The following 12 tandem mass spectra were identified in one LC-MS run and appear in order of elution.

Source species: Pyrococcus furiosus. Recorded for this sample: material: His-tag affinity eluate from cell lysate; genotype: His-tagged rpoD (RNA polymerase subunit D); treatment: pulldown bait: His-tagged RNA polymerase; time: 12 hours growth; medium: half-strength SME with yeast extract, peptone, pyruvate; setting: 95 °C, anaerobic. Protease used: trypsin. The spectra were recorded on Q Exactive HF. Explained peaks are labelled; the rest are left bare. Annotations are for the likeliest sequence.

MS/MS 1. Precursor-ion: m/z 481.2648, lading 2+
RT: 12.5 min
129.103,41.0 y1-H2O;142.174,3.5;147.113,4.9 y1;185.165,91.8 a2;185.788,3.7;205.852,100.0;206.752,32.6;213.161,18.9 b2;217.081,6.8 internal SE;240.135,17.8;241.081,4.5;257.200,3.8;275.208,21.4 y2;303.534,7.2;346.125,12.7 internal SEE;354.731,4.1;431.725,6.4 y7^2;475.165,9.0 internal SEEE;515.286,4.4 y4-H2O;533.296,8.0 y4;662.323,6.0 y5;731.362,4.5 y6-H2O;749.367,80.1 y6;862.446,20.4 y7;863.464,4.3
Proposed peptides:
  VLSEEEKK (very strong)
Chemical formula: C41H72N10O16; Bonds covered: 6 of 7; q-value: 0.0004; Protein's organism: Pyrococcus furiosus; Order not shown by the fragments: none

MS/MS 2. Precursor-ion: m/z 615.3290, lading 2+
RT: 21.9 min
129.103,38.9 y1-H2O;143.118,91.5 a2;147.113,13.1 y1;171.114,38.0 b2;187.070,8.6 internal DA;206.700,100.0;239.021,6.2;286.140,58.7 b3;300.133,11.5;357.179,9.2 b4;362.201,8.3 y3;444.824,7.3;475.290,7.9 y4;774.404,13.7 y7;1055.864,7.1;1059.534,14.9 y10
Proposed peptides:
  AVDAVNNALTNK (very strong)
Chemical formula: C51H88N16O19; Bonds covered: 7 of 11; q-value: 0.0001; Protein's organism: Pyrococcus furiosus; Order not shown by the fragments: A1-V2, N6-A8, T10-N11

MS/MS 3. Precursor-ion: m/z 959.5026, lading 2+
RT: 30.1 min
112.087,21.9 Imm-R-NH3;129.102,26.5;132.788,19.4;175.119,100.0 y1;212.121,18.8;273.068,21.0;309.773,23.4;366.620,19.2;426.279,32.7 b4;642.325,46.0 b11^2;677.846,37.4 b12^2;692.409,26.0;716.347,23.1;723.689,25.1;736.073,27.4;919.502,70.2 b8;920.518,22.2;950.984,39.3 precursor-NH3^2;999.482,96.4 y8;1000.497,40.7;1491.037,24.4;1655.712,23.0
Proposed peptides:
  GLVRQHLDSYNAFIER (strong)
Chemical formula: C85H132N26O25; Bonds covered: 5 of 15; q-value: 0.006; Protein's organism: Pyrococcus furiosus; Order not shown by the fragments: G1-R4, Q5-D8, S9-N11, F13-E15

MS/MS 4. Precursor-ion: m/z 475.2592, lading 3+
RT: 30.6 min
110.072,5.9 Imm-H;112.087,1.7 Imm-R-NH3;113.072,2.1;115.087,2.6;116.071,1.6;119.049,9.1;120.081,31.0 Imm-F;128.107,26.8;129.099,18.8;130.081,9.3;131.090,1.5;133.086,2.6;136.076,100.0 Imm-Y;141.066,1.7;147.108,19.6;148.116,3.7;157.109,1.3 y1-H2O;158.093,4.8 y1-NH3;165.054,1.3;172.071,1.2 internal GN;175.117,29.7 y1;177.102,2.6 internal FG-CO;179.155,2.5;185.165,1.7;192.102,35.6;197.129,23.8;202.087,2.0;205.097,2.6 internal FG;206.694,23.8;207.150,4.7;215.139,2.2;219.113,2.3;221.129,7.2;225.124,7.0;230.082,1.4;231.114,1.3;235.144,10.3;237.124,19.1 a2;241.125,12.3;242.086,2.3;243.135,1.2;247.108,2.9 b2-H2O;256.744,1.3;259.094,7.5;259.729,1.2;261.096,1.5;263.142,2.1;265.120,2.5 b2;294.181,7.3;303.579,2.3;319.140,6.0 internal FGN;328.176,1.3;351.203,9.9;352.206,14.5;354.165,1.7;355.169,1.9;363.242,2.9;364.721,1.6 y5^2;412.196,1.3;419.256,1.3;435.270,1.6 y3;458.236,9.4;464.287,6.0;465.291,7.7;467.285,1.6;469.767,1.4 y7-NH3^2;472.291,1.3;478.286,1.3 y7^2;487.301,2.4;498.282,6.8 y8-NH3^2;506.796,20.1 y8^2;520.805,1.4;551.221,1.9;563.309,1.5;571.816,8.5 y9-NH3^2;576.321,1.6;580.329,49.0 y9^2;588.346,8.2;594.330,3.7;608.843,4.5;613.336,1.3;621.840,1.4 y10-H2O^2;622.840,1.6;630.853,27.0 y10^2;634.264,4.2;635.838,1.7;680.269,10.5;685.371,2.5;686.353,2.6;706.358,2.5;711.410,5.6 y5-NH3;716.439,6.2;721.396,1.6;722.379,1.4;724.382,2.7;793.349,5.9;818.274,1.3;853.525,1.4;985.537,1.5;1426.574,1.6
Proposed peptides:
  YTFGNIHRFIR (very strong)
Chemical formula: C67H98N20O15; Bonds covered: 7 of 10; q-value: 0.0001; Protein's organism: Pyrococcus furiosus; Order not shown by the fragments: N5-I6, H7-R8, F9-I10

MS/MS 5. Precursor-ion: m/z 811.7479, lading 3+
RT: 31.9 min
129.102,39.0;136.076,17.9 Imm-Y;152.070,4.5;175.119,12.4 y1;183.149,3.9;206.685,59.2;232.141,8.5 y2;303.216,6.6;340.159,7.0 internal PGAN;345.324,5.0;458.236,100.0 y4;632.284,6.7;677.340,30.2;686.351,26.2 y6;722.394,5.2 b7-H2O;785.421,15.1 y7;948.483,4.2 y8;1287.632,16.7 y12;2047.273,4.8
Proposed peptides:
  KMVLNGPDKYPGANYVIDPEGR (strong)
Chemical formula: C108H169N29O33S; Bonds covered: 7 of 21; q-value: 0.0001; Order not shown by the fragments: K1-Y10, P11-N14, I17-D18, P19-E20

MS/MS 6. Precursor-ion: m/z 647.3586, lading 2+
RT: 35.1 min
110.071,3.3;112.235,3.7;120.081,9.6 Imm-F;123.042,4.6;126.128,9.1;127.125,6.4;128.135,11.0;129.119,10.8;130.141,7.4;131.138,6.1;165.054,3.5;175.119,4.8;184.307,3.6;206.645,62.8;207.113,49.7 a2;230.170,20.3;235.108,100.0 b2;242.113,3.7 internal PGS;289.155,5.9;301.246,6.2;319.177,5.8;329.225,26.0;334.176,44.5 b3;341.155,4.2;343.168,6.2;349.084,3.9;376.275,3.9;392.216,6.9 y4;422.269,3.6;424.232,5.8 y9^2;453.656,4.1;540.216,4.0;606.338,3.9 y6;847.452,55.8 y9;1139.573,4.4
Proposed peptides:
  SFVLPGSTLSSAK (strong)
Chemical formula: C58H96N14O19; Bonds covered: 5 of 12; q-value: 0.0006; Order not shown by the fragments: S1-F2, P5-S7, T8-L9, S10-K13

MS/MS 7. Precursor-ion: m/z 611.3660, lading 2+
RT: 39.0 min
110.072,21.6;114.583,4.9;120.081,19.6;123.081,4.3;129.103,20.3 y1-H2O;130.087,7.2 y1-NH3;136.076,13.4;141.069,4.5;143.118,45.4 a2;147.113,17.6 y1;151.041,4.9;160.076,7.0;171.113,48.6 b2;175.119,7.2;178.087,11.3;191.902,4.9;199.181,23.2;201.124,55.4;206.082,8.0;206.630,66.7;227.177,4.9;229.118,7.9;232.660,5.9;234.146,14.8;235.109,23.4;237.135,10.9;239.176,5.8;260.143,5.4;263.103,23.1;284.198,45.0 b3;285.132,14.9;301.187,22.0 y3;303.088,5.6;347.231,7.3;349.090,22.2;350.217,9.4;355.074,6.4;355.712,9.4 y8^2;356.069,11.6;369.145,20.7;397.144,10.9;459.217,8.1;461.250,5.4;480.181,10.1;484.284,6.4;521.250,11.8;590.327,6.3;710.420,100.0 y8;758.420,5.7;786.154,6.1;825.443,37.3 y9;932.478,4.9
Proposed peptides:
  GILIDPGAALGPK (very strong)
Chemical formula: C56H96N14O16; Bonds covered: 6 of 12; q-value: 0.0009; Protein's organism: Pyrococcus furiosus; Order not shown by the fragments: G1-I2, P6-L10, G11-P12

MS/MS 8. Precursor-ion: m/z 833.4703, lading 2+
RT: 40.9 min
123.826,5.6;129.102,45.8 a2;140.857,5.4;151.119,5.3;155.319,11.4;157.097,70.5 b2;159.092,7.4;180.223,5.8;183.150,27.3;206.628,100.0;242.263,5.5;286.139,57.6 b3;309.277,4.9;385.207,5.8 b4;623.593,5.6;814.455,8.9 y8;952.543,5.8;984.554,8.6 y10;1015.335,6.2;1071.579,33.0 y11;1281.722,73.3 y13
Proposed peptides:
  GVEVPISGIAQVAGVNR (strong)
Chemical formula: C72H124N22O23; Bonds covered: 6 of 16; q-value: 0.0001; Protein's organism: Pyrococcus furiosus; Order not shown by the fragments: G1-V2, P5-I6, G8-I9, A10-R17

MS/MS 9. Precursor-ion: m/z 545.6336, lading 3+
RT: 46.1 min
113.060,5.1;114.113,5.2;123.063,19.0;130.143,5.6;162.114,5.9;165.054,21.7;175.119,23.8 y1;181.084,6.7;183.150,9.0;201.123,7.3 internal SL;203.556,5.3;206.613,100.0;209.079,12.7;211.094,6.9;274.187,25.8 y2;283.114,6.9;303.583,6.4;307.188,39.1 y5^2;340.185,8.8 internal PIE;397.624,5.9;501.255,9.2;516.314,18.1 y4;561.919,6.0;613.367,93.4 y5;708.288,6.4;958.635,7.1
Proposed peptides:
  EYLM(ox)SLGIVPIEVR (strong)
Chemical formula: C74H123N17O22S; Bonds covered: 4 of 13; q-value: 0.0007; Protein's organism: Pyrococcus furiosus; Order not shown by the fragments: E1-V9, I11-E12

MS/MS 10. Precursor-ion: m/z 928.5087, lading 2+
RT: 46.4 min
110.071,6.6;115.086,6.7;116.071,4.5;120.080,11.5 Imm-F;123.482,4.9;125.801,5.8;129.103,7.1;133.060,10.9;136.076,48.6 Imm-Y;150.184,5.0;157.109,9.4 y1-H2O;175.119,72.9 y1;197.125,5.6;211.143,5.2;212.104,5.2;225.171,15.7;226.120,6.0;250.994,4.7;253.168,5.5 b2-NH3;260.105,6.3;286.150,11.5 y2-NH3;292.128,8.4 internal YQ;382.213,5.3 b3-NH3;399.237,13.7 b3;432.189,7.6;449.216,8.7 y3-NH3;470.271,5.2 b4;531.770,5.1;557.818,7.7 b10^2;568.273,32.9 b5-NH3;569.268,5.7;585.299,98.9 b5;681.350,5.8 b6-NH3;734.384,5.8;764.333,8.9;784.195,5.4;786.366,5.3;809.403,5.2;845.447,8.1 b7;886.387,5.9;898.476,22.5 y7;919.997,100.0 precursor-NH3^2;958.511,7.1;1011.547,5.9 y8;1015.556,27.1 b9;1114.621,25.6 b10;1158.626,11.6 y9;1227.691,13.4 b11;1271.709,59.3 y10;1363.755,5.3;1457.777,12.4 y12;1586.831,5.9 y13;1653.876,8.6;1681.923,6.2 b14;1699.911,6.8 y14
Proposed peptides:
  RLEADIFIGVIYYQR (very strong)
Chemical formula: C87H134N22O23; Bonds covered: 12 of 14; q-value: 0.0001; Protein's organism: Pyrococcus furiosus; Order not shown by the fragments: Y12-Q14

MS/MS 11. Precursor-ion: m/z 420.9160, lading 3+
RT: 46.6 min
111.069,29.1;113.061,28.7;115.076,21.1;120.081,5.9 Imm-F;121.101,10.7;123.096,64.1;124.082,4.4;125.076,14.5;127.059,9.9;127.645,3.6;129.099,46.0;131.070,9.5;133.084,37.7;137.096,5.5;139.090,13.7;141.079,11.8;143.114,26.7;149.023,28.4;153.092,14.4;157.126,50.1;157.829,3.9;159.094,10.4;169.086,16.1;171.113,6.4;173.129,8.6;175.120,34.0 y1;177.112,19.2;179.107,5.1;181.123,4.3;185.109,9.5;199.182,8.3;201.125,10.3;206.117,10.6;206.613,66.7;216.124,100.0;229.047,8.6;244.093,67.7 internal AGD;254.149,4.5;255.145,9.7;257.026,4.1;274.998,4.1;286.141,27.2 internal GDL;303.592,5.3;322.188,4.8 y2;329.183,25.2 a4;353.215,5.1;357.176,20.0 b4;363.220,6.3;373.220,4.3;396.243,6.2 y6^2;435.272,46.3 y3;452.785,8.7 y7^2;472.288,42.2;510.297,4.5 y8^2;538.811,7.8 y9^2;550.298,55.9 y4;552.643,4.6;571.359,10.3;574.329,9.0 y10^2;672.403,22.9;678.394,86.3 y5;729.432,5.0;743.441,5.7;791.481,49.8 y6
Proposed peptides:
  LAGDLLKDLFR (very strong)
Chemical formula: C58H97N15O16; Bonds covered: 10 of 10; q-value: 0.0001; Protein's organism: Pyrococcus furiosus; Order not shown by the fragments: none

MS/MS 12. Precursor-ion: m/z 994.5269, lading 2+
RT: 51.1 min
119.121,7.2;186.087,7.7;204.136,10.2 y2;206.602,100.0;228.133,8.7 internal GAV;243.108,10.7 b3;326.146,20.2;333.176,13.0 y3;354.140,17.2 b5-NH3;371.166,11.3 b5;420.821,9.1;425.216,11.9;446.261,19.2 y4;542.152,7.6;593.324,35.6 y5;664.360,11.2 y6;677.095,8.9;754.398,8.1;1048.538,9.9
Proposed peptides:
  GGQGAVTAANILAEAAFLEGK (strong)
Chemical formula: C87H142N24O29; Bonds covered: 7 of 20; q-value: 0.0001; Protein's organism: Pyrococcus furiosus; Order not shown by the fragments: G1-Q3, G4-A5, V6-A15, G20-K21